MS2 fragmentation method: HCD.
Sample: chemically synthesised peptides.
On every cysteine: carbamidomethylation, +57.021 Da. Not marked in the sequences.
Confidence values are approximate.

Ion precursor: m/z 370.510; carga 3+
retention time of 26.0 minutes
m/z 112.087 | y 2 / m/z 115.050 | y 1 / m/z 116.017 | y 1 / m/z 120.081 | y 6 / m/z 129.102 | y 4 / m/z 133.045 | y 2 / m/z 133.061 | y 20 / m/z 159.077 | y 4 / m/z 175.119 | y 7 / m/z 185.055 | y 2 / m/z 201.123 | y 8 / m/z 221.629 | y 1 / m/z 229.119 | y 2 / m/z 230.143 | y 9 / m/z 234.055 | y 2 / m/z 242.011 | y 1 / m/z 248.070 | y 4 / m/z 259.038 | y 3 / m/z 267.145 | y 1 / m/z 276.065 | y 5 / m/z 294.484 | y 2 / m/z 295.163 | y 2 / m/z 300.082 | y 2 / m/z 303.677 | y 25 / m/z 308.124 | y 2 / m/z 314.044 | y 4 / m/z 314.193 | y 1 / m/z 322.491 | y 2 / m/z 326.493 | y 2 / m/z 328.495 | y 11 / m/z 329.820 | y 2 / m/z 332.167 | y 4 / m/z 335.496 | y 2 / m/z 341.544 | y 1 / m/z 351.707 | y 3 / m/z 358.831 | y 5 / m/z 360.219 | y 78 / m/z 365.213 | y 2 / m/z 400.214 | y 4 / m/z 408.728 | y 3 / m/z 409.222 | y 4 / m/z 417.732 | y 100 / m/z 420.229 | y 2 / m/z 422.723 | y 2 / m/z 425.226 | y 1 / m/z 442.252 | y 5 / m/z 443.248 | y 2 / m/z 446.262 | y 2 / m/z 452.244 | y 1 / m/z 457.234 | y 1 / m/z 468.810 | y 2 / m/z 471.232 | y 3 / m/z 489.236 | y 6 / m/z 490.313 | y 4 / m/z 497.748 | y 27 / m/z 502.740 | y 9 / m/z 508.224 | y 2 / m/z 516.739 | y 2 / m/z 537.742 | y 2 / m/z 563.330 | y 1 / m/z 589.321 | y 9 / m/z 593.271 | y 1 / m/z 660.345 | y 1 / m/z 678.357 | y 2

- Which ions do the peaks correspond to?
  112.087: immonium R-NH3, 120.081: immonium F, 133.045: immonium C(cam), 175.119: y1, 201.123: internal-DL-CO, 221.629: y3-NH3^2+, 229.119: internal-DL, 230.143: y3^2+, 248.070: a2, 276.065: b2, 295.163: y4-NH3^2+, 303.677: y4^2+, 314.193: y2-NH3, 332.167: y7^3+, 351.707: y5-NH3^2+, 360.219: y5^2+, 408.728: y6-H2O^2+, 409.222: y6-NH3^2+, 417.732: y6^2+, 442.252: y3-NH3, 489.236: y7-NH3^2+, 497.748: y7^2+, 589.321: y4-NH3

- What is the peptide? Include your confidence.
  #1 DCDLFQRR [0.99]